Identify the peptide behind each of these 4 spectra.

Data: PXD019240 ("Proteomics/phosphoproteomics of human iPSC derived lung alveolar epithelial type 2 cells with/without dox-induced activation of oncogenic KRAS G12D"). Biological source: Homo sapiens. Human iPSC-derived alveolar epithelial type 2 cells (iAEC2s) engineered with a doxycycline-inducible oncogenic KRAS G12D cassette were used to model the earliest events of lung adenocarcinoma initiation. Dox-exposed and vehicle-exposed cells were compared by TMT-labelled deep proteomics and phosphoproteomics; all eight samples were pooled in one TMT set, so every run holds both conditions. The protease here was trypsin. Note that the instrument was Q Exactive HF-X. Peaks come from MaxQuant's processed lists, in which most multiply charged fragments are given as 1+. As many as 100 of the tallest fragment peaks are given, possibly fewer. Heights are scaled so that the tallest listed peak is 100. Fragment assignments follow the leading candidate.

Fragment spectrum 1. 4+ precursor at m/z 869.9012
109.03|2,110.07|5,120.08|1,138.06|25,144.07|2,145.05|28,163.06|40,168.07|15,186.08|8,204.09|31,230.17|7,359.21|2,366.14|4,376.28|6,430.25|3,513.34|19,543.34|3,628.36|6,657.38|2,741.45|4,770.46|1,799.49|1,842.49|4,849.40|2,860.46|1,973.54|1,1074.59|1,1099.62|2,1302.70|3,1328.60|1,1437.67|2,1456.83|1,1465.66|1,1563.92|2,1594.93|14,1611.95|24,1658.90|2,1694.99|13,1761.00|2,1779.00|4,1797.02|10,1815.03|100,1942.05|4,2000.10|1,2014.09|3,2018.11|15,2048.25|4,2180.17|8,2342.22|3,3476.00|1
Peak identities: 110.07 immonium H, 138.06 HexNAc fragment, 144.07 HexNAc fragment, 168.07 HexNAc-2H2O, 186.08 HexNAc-H2O, 204.09 HexNAc, 230.17 intact tag, 359.21 b1, 366.14 HexHexNAc, 376.28 y1, 430.25 b2, 513.34 y2, 543.34 b3, 628.36 y3, 657.38 b4, 741.45 y4, 770.46 b5, 842.49 y5, 1099.62 b8, 1611.95 Y0, 1815.03 Y1, 2018.11 Y2, 2180.17 Y3, 2342.22 Y4
Top candidate: [+229.1629]-EAIN[+1864.6342]ITLDHK[+229.1629], probability 90%
PTMs: a TMT 6/10/11-plex tag on the N-terminus, an N-glycan of composition HexNAc2Hex9 on N4 and a TMT 6/10/11-plex tag on K10
Observed mass: 3475.576 Da

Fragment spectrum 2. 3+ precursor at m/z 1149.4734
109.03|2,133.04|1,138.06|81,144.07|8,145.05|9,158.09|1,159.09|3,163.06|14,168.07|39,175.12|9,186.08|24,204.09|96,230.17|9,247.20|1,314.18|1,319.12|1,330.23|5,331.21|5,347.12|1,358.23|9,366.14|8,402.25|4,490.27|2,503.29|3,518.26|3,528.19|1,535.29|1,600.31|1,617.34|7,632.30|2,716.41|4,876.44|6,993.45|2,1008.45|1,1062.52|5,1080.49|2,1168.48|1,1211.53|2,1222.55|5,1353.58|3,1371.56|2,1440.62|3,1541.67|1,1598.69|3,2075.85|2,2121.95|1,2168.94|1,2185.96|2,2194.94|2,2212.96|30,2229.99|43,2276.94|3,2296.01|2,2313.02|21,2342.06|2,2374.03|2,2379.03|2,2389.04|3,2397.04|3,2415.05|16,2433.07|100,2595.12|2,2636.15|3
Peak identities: 133.04 immonium C(cam), 138.06 HexNAc fragment, 144.07 HexNAc fragment, 158.09 y1-NH3, 159.09 immonium W, 168.07 HexNAc-2H2O, 175.12 y1, 186.08 HexNAc-H2O, 204.09 HexNAc, 230.17 intact tag, 314.18 y3-NH3, 319.12 internal-C[+57.0215]W-CO, 330.23 a1, 331.21 y3, 347.12 internal-C[+57.0215]W, 358.23 b1, 366.14 HexHexNAc, 402.25 y4, 490.27 a2, 503.29 y5, 518.26 b2, 528.19 Hex2HexNAc, 600.31 y6-NH3, 617.34 y6, 632.30 b3, 716.41 y7, 876.44 y8, 1008.45 b7, 1062.52 y9, 1168.48 b8, 1222.55 y10, 1353.58 y11, 1440.62 y12, 1541.67 y13, 1598.69 y14, 2229.99 Y0, 2433.07 Y1, 2636.15 Y2
Top candidate: [+229.1629]-QC[+57.0215]N[+1216.4229]GTSMC[+57.0215]WC[+57.0215]VNTAGVR, probability 90%
PTMs: a TMT 6/10/11-plex tag on the N-terminus, carbamidomethylation on C2, an N-glycan of composition HexNAc2Hex5 on N3, carbamidomethylation on C8 and carbamidomethylation on C10
Observed mass: 3445.398 Da

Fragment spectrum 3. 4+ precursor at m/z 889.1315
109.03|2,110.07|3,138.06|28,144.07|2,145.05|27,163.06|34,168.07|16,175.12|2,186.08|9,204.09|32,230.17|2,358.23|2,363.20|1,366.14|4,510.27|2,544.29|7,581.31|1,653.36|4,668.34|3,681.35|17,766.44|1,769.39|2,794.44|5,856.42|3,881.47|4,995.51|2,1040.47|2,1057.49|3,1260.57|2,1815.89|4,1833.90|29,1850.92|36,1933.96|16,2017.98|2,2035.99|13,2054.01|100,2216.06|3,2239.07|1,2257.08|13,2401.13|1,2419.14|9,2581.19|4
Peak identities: 110.07 immonium H, 138.06 HexNAc fragment, 144.07 HexNAc fragment, 168.07 HexNAc-2H2O, 175.12 y1, 186.08 HexNAc-H2O, 204.09 HexNAc, 230.17 intact tag, 358.23 b1, 363.20 y3, 366.14 HexHexNAc, 510.27 y4, 544.29 b3, 581.31 y5, 653.36 a4, 668.34 y6, 681.35 b4, 766.44 a5, 769.39 y7, 794.44 b5, 856.42 y8, 881.47 b6, 995.51 b7, 1040.47 y10-NH3, 1057.49 y10, 1850.92 Y0, 2054.01 Y1, 2257.08 Y2, 2419.14 Y3, 2581.19 Y4
Top candidate: [+229.1629]-QGEHLSN[+1702.5813]STSAFSTR, probability 90%
PTMs: a TMT 6/10/11-plex tag on the N-terminus and an N-glycan of composition HexNAc2Hex8 on N7
Observed mass: 3552.497 Da

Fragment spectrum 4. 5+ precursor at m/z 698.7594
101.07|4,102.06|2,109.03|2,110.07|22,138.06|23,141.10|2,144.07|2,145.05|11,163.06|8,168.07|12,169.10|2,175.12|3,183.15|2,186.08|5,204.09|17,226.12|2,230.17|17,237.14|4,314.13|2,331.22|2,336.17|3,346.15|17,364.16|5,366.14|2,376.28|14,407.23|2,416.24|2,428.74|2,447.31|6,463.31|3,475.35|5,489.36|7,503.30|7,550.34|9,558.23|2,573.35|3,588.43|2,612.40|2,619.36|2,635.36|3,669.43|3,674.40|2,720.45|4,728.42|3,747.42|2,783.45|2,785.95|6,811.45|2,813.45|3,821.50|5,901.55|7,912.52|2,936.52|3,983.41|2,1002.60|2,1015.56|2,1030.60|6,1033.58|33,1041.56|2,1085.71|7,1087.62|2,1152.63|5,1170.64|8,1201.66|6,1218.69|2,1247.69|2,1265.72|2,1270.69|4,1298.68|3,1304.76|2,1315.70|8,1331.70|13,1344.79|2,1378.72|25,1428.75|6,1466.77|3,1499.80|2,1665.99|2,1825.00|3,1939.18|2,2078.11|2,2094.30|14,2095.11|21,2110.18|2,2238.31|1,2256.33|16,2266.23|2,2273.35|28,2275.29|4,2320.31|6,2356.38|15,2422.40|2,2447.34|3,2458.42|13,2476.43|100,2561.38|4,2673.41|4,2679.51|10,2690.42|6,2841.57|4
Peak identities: 102.06 immonium E, 110.07 immonium H, 138.06 HexNAc fragment, 144.07 HexNAc fragment, 168.07 HexNAc-2H2O, 186.08 HexNAc-H2O, 204.09 HexNAc, 230.17 intact tag, 331.22 b1, 366.14 HexHexNAc, 376.28 y1, 489.36 y2, 573.35 b3, 588.43 y3, 674.40 b4, 783.45 a5, 811.45 b5, 2273.35 Y0, 2476.43 Y1, 2679.51 Y2, 2841.57 Y3
Top candidate: [+229.1629]-TLETHSN[+1216.4229]K[+229.1629]TNTVLK[+229.1629], probability 90%
PTMs: a TMT 6/10/11-plex tag on the N-terminus, an N-glycan of composition HexNAc2Hex5 on N7, a TMT 6/10/11-plex tag on K8 and a TMT 6/10/11-plex tag on K14
Observed mass: 3488.761 Da